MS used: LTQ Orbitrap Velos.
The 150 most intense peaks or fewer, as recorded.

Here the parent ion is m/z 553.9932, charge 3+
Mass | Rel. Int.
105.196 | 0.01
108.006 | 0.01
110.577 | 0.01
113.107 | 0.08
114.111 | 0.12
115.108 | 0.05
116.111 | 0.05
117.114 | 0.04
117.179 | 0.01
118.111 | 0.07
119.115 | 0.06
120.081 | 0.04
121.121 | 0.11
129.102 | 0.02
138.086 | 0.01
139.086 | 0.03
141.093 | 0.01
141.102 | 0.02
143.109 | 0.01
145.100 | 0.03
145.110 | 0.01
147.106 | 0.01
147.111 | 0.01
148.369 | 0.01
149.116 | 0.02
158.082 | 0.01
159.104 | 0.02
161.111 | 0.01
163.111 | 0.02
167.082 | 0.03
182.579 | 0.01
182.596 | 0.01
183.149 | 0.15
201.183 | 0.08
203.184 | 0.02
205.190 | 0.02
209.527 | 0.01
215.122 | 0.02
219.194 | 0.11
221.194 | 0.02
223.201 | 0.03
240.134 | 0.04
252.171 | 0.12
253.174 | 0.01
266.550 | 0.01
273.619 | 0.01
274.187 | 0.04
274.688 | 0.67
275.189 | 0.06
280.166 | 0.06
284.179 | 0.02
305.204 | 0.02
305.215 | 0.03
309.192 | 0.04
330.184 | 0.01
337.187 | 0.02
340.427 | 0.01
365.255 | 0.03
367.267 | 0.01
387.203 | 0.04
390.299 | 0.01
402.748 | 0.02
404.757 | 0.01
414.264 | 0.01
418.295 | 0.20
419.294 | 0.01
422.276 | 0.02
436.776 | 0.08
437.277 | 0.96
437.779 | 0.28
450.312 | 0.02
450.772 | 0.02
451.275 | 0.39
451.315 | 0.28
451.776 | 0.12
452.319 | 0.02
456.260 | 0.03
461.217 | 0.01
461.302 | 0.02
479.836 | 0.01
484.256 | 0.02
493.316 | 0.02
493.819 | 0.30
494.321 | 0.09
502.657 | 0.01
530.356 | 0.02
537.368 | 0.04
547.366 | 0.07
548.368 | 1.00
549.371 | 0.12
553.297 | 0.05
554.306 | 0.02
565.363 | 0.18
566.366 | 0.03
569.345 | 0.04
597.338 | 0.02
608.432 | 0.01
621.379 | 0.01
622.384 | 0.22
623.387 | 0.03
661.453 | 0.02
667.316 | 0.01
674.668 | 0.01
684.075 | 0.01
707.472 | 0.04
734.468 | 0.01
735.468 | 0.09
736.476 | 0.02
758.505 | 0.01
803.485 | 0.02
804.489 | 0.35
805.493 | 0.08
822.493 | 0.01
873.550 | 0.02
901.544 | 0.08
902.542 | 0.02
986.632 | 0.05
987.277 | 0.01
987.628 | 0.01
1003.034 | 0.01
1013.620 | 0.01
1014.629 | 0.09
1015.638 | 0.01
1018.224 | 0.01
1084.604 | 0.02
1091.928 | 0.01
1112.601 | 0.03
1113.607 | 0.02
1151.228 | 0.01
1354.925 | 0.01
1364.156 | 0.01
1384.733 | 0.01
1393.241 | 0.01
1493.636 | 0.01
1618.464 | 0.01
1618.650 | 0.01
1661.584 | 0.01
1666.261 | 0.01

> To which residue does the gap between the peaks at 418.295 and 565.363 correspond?
A residue mass of 147.068, that of phenylalanine (F), matches the observed gap of 147.068.

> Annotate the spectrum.
451.315 y(1) | 548.368 y(2) | 274.688 y(2)^2+ | 661.453 y(3) | 758.505 y(4) | 418.295 b(1) | 565.363 b(2) | 622.384 b(3) | 735.468 b(4) | 1112.601 b(7) | 530.356 y(2)-H2O | 414.264 y(5)-H3PO4^2+ | 804.489 b(5)-H3PO4 | 901.544 b(6)-H3PO4 | 1014.629 b(7)-H3PO4 | 390.299 a(1) | 537.368 a(2) | 707.472 a(4) | 1084.604 a(7) | 305.215 tag ion | 113.107 reporter ion | 114.111 reporter ion | 115.108 reporter ion | 116.111 reporter ion | 117.114 reporter ion | 118.111 reporter ion | 119.115 reporter ion | 121.121 reporter ion | 275.189 y(2)^2+ isotope | 419.294 b(1) isotope | 452.319 y(1) isotope | 549.371 y(2) isotope | 566.366 b(2) isotope | 623.387 b(3) isotope | 736.476 b(4) isotope | 805.493 b(5)-H3PO4 isotope | 902.542 b(6)-H3PO4 isotope | 1015.638 b(7)-H3PO4 isotope | 1113.607 b(7) isotope

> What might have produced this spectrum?
[iTRAQ8plex]-LFGLS[Phospho]PIPK[iTRAQ8plex]
Confidence in the match: near certain
Alternative assignments: none found

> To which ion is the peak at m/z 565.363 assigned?
m/z 565.363 corresponds to b(2), i.e. the first 2 residues (LF), charge 1+.

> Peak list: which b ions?
b1, b2, b3, b4 and b7.

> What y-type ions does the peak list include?
y1, y2, y3 and y4.

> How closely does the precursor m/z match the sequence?
Since the calculated m/z is 553.9947, the error works out to -2.7 ppm.